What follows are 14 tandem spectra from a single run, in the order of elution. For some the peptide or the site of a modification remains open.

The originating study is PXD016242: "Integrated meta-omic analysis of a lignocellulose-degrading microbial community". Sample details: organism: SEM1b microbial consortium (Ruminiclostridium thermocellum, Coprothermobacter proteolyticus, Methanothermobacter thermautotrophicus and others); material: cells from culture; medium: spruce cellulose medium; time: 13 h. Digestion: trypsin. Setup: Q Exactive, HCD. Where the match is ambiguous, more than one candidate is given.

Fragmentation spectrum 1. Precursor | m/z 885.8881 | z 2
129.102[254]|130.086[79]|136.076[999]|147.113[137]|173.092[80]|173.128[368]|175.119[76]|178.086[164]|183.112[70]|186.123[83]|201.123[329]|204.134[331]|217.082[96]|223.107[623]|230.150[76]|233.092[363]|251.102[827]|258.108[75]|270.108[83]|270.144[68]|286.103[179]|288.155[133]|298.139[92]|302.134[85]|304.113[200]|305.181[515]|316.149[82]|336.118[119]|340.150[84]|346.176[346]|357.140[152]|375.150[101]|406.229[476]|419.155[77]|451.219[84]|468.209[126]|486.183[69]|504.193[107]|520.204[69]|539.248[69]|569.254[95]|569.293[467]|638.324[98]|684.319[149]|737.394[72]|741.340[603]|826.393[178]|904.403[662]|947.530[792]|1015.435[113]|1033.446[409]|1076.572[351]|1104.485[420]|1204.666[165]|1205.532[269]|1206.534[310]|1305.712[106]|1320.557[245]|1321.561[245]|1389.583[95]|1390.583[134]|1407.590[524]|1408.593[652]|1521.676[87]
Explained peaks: 147.113 [y1 +K], 204.134 [y2 +G], 305.181 [y3 +T], 406.229 [y4 +T], 569.293 [y5 +Y], 684.319 [y6 +D], 741.340 [y7 +G], 904.403 [y8 +Y], 1033.446 [y9 +E], 1104.485 [y10 +A], 1205.532 [y11 +T], 1320.557 [y12 +D], 1407.590 [y13 +S], 251.102 [b2 +YS], 451.219 [b4 +IS], 129.102 [y1-H2O], 130.086 [y1-NH3], 186.123 [y2-H2O], 288.155 [y3-NH3], 1015.435 [y9-H2O], 1389.583 [y13-H2O], 233.092 [b2-H2O], 346.176 [b3-H2O], 223.107 [a2], 173.092 [TA internal], 173.128 [SI-CO internal], 183.112 [SI-H2O internal], 201.123 [SI internal], 217.082 [DT internal], 286.103 [SDT-H2O internal], 298.139 [ISD-H2O internal], 302.134 [TAE internal], 304.113 [SDT internal], 316.149 [ISD internal], 336.118 [YGD internal], 375.150 [SDTA internal], 136.076 [Y immonium], 1206.534 [y11 isotope], 1321.561 [y12 isotope], 1390.583 [y13-H2O isotope], 1408.593 [y13 isotope]
Call: YSISDTAEYGDYTTGK
Reliability: fair, 75%

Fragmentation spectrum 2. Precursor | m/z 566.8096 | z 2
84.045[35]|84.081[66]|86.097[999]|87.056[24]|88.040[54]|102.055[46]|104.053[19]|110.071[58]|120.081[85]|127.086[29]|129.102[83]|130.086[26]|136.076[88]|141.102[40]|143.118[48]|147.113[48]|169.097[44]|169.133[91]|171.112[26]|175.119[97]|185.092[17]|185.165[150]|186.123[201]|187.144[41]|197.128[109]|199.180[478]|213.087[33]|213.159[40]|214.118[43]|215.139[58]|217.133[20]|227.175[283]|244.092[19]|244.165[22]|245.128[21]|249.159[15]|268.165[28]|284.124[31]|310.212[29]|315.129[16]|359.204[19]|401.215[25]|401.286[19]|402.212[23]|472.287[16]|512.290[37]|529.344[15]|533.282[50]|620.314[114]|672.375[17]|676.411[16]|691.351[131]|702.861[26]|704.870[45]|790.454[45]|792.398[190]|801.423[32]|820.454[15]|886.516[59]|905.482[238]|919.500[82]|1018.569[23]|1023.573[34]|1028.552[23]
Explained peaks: 175.119 [y1 +R], 401.286 [y3 +LL], 529.344 [y4 +Q], 676.411 [y5 +F], 790.454 [y6 +N], 919.500 [y7 +Q(deam)], 1018.569 [y8 +V], 214.118 [b2 +NV], 87.056 [a1], 186.123 [a2], 84.045 [Q-NH3 immonium], 86.097 [L/I immonium], 120.081 [F immonium]
Call: NVQ(deam)NFQLLR
Reliability: good, 90%
Precursor mass error: +0.9 ppm | Share of listed intensity explained: 34% | Bond coverage: 7 of 8 | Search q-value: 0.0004

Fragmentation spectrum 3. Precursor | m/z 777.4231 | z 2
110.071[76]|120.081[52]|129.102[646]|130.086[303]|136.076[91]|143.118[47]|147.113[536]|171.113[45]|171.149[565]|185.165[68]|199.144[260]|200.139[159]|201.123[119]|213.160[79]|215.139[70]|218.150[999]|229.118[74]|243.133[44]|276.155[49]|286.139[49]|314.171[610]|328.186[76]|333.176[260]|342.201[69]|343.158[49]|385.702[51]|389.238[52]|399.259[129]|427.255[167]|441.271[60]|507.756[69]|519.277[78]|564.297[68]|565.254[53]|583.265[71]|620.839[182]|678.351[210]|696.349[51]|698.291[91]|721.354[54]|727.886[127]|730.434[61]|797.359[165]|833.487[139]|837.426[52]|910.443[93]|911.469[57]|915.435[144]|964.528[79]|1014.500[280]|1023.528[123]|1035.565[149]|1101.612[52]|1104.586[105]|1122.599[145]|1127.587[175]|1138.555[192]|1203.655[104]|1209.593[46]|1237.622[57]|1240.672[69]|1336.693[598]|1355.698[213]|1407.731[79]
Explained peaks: 147.113 [y1 +K], 218.150 [y2 +A], 333.176 [y3 +D], 519.277 [y5 +SV], 721.354 [y7 +MA], 915.435 [y8 +H(cam)], 1014.500 [y9 +V], 507.756 [y9^2+], 1127.587 [y10 +I], 564.297 [y10^2+], 1240.672 [y11 +L], 620.839 [y11^2+], 1355.698 [y12 +D], 678.351 [y12^2+], 727.886 [y13^2+ +V], 199.144 [b2 +VV], 314.171 [b3 +D], 427.255 [b4 +L], 833.487 [b7 +IVH(cam)], 964.528 [b8 +M], 1035.565 [b9 +A], 1122.599 [b10 +S], 1336.693 [b12 +VD], 1407.731 [b13 +A], 129.102 [y1-H2O], 130.086 [y1-NH3], 200.139 [y2-H2O], 201.123 [y2-NH3], 1104.586 [b10-H2O], 1203.655 [b11-H2O], 171.149 [a2], 399.259 [a4], 185.165 [IV-CO internal], 213.160 [IV internal], 229.118 [DL internal], 286.139 [VDA internal], 328.186 [VDL internal], 342.201 [DLI internal], 441.271 [VDLI internal], 110.071 [H immonium]
Call: VVDLIVH(cam)MASVDAK
Reliability: good, 90%
Precursor mass error: +2.1 ppm | Share of listed intensity explained: 83% | Bond coverage: 13 of 13 | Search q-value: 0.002

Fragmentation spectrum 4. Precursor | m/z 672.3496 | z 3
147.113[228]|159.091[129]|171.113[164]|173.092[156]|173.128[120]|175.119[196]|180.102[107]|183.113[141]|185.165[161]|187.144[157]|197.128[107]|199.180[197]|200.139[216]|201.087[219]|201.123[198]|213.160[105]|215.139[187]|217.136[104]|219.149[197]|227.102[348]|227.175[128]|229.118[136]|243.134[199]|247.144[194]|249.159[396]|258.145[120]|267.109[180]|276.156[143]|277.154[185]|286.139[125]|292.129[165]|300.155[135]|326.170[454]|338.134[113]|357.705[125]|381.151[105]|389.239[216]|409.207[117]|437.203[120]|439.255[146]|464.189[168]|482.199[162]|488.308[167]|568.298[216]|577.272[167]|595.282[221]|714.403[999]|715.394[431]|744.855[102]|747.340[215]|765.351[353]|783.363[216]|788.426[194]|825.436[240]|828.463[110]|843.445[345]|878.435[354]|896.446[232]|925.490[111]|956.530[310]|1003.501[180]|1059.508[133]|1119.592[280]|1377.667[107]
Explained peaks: 147.113 [y1 +K], 276.156 [y2 +E], 389.239 [y3 +L], 488.308 [y4 +V], 714.403 [y6 +PE], 357.705 [y6^2+], 843.445 [y7 +Q(deam)], 956.530 [y8 +I], 1119.592 [y9 +Y], 267.109 [b2 +EH], 381.151 [b3 +N], 482.199 [b4 +T], 595.282 [b5 +I], 783.363 [b7 +TS], 896.446 [b8 +I], 1059.508 [b9 +Y], 258.145 [y2-H2O], 825.436 [y7-H2O], 464.189 [b4-H2O], 577.272 [b5-H2O], 765.351 [b7-H2O], 878.435 [b8-H2O], 173.128 [SI-CO internal], 183.113 [SI-H2O internal], 185.165 [VL-CO internal], 187.144 [TI-CO internal], 197.128 [TI-H2O internal], 201.123 [SI internal], 213.160 [VL internal], 215.139 [TI internal], 227.102 [Q(deam)P internal], 229.118 [EV internal], 243.134 [IQ(deam) internal], 249.159 [IY-CO internal], 277.154 [IY internal], 326.170 [PEV internal], 439.255 [PEVL internal], 568.298 [PEVLE internal]
Call: EHNTITSIYIQ(deam)PEVLEK
Reliability: firm, 99%
Precursor mass error: +0.5 ppm | Share of listed intensity explained: 67% | Bond coverage: 13 of 16 | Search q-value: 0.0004

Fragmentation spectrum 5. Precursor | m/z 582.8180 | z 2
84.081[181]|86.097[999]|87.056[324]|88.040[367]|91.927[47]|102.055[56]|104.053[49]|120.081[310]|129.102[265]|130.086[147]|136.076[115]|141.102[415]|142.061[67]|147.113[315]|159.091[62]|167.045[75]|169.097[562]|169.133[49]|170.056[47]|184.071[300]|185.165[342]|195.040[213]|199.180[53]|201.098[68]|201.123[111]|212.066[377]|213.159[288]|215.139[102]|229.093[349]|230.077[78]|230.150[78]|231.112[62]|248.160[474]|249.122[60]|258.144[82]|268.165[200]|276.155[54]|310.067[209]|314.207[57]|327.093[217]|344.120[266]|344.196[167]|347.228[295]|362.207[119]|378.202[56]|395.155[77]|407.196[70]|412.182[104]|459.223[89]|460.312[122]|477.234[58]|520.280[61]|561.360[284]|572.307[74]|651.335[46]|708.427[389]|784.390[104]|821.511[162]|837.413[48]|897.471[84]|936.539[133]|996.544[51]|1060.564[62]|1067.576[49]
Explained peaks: 147.113 [y1 +K], 276.155 [y2 +E], 407.196 [y3 +M], 520.280 [y4 +L], 784.390 [y6 +TY], 897.471 [y7 +I], 996.544 [y8 +V], 1067.576 [y9 +A], 169.097 [b2 +PA], 268.165 [b3 +V], 129.102 [y1-H2O], 130.086 [y1-NH3], 258.144 [y2-H2O], 141.102 [a2], 314.207 [VIT internal], 378.202 [ITY internal], 84.081 [K-NH3 immonium], 86.097 [L/I immonium], 102.055 [E immonium], 104.053 [M immonium], 136.076 [Y immonium]
Call: PAVITYLMEK
Reliability: firm, 99%
Precursor mass error: -3.9 ppm | Share of listed intensity explained: 35% | Bond coverage: 8 of 9 | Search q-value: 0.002

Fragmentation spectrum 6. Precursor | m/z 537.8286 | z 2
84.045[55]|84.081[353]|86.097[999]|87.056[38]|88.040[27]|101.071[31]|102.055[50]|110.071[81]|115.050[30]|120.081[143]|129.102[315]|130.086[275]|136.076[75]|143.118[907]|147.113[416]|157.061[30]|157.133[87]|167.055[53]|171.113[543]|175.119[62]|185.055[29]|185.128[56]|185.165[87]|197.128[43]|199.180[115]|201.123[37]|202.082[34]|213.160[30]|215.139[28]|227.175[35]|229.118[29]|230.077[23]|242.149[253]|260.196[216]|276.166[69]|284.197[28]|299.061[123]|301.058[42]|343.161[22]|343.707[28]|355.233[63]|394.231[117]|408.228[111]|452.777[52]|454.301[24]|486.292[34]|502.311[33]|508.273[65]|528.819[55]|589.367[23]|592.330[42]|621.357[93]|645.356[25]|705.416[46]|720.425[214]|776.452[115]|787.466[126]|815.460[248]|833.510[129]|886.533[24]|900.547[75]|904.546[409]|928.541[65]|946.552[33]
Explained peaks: 147.113 [y1 +K], 260.196 [y2 +L], 508.273 [y4 +PE(na)], 621.357 [y5 +I], 720.425 [y6 +V], 833.510 [y7 +L], 904.546 [y8 +A], 452.777 [y8^2+], 502.311 [y9^2+ +V], 171.113 [b2 +AV], 242.149 [b3 +A], 355.233 [b4 +L], 454.301 [b5 +V], 815.460 [b8 +IPE(na)], 928.541 [b9 +L], 129.102 [y1-H2O], 130.086 [y1-NH3], 886.533 [y8-H2O], 143.118 [a2], 787.466 [a8], 900.547 [a9], 528.819 [precursor-H2O^2+], 157.133 [AL-CO internal], 185.128 [AL internal], 185.165 [LV-CO internal], 213.160 [LV internal], 284.197 [VAL internal], 84.081 [K-NH3 immonium], 86.097 [L/I immonium]
Call: AVALVIPELK and a sodium ion in place of a proton (+21.982 Da), position not fixed by the fragments
Reliability: good, 85%
Other candidates: AVALVLPELK + a sodium ion in place of a proton (+21.982 Da) (site open) (speculative, 5%)

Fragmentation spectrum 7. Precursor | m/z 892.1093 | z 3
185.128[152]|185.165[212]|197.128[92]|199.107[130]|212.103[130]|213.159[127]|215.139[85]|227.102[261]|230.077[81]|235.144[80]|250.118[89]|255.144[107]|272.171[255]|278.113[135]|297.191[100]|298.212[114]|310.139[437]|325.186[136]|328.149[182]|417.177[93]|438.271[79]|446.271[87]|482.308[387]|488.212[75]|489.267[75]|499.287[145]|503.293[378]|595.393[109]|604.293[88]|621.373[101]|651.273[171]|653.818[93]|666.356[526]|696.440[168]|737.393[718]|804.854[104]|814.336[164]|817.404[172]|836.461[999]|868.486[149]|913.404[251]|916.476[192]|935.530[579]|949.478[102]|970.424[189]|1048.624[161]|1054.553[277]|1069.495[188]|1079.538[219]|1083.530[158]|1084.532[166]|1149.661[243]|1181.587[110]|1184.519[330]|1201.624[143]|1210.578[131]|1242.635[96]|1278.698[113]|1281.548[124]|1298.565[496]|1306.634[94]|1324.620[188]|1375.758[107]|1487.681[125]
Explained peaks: 446.271 [y4], 503.293 [y5 +G], 666.356 [y6 +Y], 737.393 [y7 +A], 836.461 [y8 +V], 935.530 [y9 +V], 1149.661 [y11 +TL], 1278.698 [y12 +E], 1375.758 [y13 +P], 651.273 [b5], 814.336 [b6 +Y], 913.404 [b7 +V], 970.424 [b8 +G], 1069.495 [b9 +V], 1184.519 [b10 +D], 1298.565 [b11 +N], 1281.548 [b11-NH3], 185.165 [LV-CO internal], 197.128 [TL-H2O internal], 199.107 [PE-CO internal], 212.103 [NP internal], 213.159 [LV internal], 215.139 [TL internal], 227.102 [PE internal], 230.077 [DN internal], 310.139 [PET-H2O internal], 328.149 [PET internal]
Call: ESRYDYVGVDNPETLVVAYGTVAR picked at isotope +1
Reliability: firm, 98%
Share of listed intensity explained: 59% | Bond coverage: 15 of 23 | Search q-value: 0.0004

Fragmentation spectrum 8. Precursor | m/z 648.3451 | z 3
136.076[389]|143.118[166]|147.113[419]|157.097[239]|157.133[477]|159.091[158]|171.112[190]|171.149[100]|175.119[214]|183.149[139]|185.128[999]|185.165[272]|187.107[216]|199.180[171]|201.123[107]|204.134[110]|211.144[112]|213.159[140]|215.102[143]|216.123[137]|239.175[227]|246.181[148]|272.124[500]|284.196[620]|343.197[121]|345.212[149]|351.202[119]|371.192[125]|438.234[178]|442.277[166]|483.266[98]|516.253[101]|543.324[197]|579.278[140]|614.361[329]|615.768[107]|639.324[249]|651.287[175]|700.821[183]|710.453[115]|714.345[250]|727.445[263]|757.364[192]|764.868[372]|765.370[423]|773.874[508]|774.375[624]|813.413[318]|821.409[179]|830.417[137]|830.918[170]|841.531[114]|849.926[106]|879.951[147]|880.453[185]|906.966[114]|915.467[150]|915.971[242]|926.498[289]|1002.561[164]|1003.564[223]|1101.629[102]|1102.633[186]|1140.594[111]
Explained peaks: 147.113 [y1 +K], 246.181 [y2 +V], 773.874 [y15^2+], 830.417 [y16^2+ +L], 879.951 [y17^2+ +V], 915.467 [y18^2+ +A], 185.128 [b2 +IA], 284.196 [b3 +V], 764.868 [y15-H2O^2+], 821.409 [y16-H2O^2+], 157.133 [a2], 371.192 [IEQ internal], 765.370 [y15-H2O^2+ isotope], 774.375 [y15^2+ isotope], 830.918 [y16^2+ isotope], 880.453 [y17^2+ isotope], 915.971 [y18^2+ isotope]
Call: IAVLPGDGIGPEVIEQAVK, carrying a calcium ion in place of two protons (+37.947 Da) at an undetermined site
Reliability: tentative, 40%

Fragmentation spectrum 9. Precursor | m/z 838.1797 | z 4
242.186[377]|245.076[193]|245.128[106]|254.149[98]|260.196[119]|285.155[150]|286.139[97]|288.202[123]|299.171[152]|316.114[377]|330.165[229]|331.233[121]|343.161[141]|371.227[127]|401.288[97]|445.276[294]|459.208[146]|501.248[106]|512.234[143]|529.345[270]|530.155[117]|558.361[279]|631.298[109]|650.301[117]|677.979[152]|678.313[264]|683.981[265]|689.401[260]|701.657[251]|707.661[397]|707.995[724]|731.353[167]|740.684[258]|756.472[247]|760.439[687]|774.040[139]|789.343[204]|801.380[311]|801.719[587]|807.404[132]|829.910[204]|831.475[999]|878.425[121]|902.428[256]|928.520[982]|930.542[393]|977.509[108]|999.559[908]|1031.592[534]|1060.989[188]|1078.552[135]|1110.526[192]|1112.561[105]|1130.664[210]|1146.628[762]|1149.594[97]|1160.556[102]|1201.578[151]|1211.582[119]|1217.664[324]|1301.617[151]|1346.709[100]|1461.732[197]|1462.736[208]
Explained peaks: 260.196 [y2 +LK], 331.233 [y3 +A], 445.276 [y4 +N], 558.361 [y5 +I], 689.401 [y6 +M], 760.439 [y7 +A], 831.475 [y8 +A], 930.542 [y9 +V], 1031.592 [y10 +T], 1130.664 [y11 +V], 977.509 [y19^2+], 242.186 [b2 +LK], 371.227 [b3 +E], 789.343 [b6 +EC(cam)D(me)], 902.428 [b7 +I], 1112.561 [b9 +PI], 631.298 [b15^3+], 650.301 [b16^3+ +G], 683.981 [b17^3+ +T], 1060.989 [b18^2+ +A], 707.661 [b18^3+], 1110.526 [b19^2+ +V], 740.684 [b19^3+], 1201.578 [b21-H2O^2+], 299.171 [INA internal], 707.995 [b18^3+ isotope]
Call: LKEEC(cam)D(me)IPIFHDDQHGTAVVTVAAMINALK
Reliability: tentative, 55%
Other candidates: LKEE(me)C(cam)DIPIFHDDQHGTAVVTVAAMINALK (speculative, 30%); LKE(me)EC(cam)DIPIFHDDQHGTAVVTVAAMINALK (speculative, 5%)

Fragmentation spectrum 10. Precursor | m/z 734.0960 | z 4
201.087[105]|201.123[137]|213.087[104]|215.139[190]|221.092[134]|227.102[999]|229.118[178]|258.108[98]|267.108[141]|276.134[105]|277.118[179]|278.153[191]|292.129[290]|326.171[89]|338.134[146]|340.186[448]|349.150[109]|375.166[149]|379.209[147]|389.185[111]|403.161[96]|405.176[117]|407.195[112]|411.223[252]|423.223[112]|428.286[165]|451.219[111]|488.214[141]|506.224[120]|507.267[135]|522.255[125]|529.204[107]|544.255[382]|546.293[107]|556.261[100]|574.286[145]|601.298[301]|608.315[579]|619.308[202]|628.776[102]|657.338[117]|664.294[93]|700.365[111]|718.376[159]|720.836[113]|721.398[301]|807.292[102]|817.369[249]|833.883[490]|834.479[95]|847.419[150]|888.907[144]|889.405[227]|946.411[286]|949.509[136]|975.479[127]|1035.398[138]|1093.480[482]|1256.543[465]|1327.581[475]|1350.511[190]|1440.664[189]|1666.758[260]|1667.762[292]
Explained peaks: 278.153 [y2 +MK], 407.195 [y3 +E], 544.255 [y4 +H], 657.338 [y5 +I], 817.369 [y6 +C(cam)], 946.411 [y7 +E], 1093.480 [y8 +F], 1256.543 [y9 +Y], 628.776 [y9^2+], 1327.581 [y10 +A], 664.294 [y10^2+], 1440.664 [y11 +I], 720.836 [y11^2+], 1666.758 [y13 +PE], 833.883 [y13^2+], 556.261 [y13^3+], 276.134 [b3 +AGF], 405.176 [b4 +E], 506.224 [b5 +T], 619.308 [b6 +L], 718.376 [b7 +V], 847.419 [b8 +E], 975.479 [b10 +AG], 389.185 [y3-H2O], 888.907 [y14-H2O^2+], 889.405 [y14-NH3^2+], 488.214 [b5-H2O], 601.298 [b6-H2O], 700.365 [b7-H2O], 201.087 [EA internal], 201.123 [VE-CO internal], 215.139 [TL internal], 221.092 [GY internal], 227.102 [PE internal], 229.118 [VE internal], 258.108 [EAG internal], 267.108 [HE internal], 277.118 [FE internal], 292.129 [YQ internal], 340.186 [PEI internal], 349.150 [GYQ internal], 403.161 [EC(cam)I internal], 411.223 [PEIA internal], 574.286 [PEIAY internal], 1667.762 [y13 isotope]
Call: AGFETLVEAGYQPEIAYFEC(cam)IHEMK picked at isotope +1
Reliability: firm, 99%
Share of listed intensity explained: 77% | Bond coverage: 18 of 24 | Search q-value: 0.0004

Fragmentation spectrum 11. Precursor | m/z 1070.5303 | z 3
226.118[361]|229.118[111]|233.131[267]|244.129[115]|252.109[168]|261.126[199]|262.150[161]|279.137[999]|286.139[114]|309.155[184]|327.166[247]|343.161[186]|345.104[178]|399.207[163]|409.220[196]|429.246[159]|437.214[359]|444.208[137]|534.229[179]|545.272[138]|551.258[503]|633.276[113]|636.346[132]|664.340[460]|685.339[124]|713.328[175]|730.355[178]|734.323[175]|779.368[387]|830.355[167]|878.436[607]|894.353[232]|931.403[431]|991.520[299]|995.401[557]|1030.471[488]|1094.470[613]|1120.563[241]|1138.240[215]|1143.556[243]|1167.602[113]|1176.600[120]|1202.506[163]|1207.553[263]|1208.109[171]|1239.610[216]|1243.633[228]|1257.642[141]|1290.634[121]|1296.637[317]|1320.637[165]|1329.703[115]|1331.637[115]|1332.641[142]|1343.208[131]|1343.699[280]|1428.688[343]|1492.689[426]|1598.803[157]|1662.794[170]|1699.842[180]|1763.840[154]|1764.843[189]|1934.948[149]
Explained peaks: 262.150 [y2 +SR], 399.207 [y3 +H], 633.276 [y5 +SM(ox)], 734.323 [y6 +T], 894.353 [y7 +C(cam)], 995.401 [y8 +T], 1094.470 [y9 +V], 1207.553 [y10 +I], 1320.637 [y11 +L], 1492.689 [y13 +GD], 1662.794 [y15 +GI], 1763.840 [y16 +T], 1239.610 [y23^2+], 1296.637 [y24^2+ +N], 545.272 [b6], 730.355 [b8 +AN], 1331.637 [b14], 830.355 [y7-CH4SO], 931.403 [y8-CH4SO], 1030.471 [y9-CH4SO], 1143.556 [y10-CH4SO], 1428.688 [y13-CH4SO], 1598.803 [y15-CH4SO], 1699.842 [y16-CH4SO], 713.328 [b8-NH3], 226.118 [GVS-H2O internal], 244.129 [GVS internal], 286.139 [IGD internal], 309.155 [PQT-H2O internal], 327.166 [PQT internal], 343.161 [GIGD internal], 1332.641 [b14 isotope], 1764.843 [y16 isotope]
Call: LGVSMGANPQTFAGLTGIGDLIVTC(cam)TSM(ox)HSR picked at isotope +2
Reliability: firm, 99%
Share of listed intensity explained: 51% | Bond coverage: 16 of 30 | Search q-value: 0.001

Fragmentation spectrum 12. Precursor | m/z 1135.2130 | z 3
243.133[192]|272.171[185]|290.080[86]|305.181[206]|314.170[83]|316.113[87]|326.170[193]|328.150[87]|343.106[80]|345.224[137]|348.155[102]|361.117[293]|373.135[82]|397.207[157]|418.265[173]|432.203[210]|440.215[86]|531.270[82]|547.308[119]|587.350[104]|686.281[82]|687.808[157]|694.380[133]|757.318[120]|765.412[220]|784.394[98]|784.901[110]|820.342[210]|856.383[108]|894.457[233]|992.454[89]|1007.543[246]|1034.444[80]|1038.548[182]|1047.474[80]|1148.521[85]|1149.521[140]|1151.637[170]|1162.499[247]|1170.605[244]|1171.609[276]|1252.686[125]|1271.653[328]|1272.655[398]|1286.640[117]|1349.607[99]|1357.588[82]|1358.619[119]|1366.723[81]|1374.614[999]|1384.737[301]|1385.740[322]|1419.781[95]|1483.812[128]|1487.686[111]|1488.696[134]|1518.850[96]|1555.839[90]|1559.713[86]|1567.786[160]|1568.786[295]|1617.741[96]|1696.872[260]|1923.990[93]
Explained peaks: 305.181 [y3 +TGK], 418.265 [y4 +L], 547.308 [y5 +E], 694.380 [y6 +F], 765.412 [y7 +A], 894.457 [y8 +E], 1007.543 [y9 +L], 1170.605 [y10 +Y], 1271.653 [y11 +T], 1384.737 [y12 +L], 1483.812 [y13 +V], 1034.444 [b9], 1162.499 [b10 +Q], 1358.619 [b12 +PV], 1487.686 [b13 +E], 1366.723 [y12-H2O], 314.170 [LEA internal], 326.170 [PVE internal], 343.106 [EAC(cam)-H2O internal], 348.155 [AEF internal], 361.117 [EAC(cam) internal], 373.135 [DEQ internal], 397.207 [PVEA internal], 686.281 [PVEAC(cam)E internal], 1171.609 [y10 isotope], 1272.655 [y11 isotope], 1385.740 [y12 isotope], 1488.696 [b13 isotope]
Call: GKEQAEFDEQPVEAC(cam)EAVLTYLEAFELTGK picked at isotope +2
Reliability: firm, 99%
Share of listed intensity explained: 48% | Bond coverage: 15 of 29 | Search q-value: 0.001

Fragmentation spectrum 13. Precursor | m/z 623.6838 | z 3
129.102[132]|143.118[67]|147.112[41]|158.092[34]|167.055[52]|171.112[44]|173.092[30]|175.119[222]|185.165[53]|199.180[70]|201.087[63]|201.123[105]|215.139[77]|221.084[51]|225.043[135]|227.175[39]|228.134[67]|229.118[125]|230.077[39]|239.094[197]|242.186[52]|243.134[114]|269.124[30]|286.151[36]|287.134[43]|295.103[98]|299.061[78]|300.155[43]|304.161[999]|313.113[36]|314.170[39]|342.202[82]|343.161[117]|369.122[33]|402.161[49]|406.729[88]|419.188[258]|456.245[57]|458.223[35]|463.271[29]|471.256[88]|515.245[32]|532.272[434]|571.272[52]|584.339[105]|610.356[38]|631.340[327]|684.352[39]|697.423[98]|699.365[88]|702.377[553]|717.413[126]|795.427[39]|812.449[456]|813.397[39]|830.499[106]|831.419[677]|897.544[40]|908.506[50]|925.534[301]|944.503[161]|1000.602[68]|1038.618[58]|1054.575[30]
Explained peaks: 147.112 [y1 +K], 243.134 [b2 +IE], 314.170 [b3 +A], 571.272 [b5 +QE], 684.352 [b6 +I], 925.534 [b8 +IK], 463.271 [b8^2+], 129.102 [y1-H2O], 242.186 [y2-H2O], 908.506 [b8-NH3], 795.427 [b14-H2O^2+], 215.139 [a2], 897.544 [a8]
Call: IEAQEIIKPVEDEIIK picked at isotope +2
Reliability: tentative, 40%

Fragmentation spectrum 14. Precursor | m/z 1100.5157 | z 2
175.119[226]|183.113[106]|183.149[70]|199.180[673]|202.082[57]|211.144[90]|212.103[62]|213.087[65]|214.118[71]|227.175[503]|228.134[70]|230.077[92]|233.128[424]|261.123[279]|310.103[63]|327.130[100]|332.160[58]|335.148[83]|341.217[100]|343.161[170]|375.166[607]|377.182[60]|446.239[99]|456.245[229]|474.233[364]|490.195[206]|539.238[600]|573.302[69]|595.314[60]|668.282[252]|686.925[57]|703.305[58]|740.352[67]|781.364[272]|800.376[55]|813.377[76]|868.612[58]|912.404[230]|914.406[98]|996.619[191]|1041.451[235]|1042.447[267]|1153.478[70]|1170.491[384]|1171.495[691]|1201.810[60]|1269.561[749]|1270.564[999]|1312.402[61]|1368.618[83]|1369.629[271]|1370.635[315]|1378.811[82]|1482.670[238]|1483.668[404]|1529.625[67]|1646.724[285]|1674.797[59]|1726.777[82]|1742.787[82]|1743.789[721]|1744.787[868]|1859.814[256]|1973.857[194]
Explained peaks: 175.119 [y1 +R], 335.148 [y2 +C(cam)], 539.238 [y4 +GF], 668.282 [y5 +E], 781.364 [y6 +L], 912.404 [y7 +M], 1041.451 [y8 +E], 1170.491 [y9 +E], 1269.561 [y10 +V], 1368.618 [y11 +V], 1483.668 [y12 +D], 1646.724 [y13 +Y], 1743.789 [y14 +P], 227.175 [b2 +LI], 341.217 [b3 +N], 456.245 [b4 +D], 1153.478 [y9-NH3], 813.377 [b7-H2O], 199.180 [a2], 202.082 [ND-CO internal], 213.087 [DP internal], 228.134 [IN internal], 230.077 [ND internal], 233.128 [PY-CO internal], 261.123 [PY internal], 327.130 [NDP internal], 343.161 [IND internal], 490.195 [NDPY internal], 1042.447 [y8 isotope], 1171.495 [y9 isotope], 1270.564 [y10 isotope], 1369.629 [y11 isotope], 1370.635 [y11 2nd isotope], 1744.787 [y14 isotope]
Call: LINDPYDVVEEMLEGFC(cam)R picked at isotope +1
Reliability: firm, 99%
Share of listed intensity explained: 76% | Bond coverage: 15 of 17 | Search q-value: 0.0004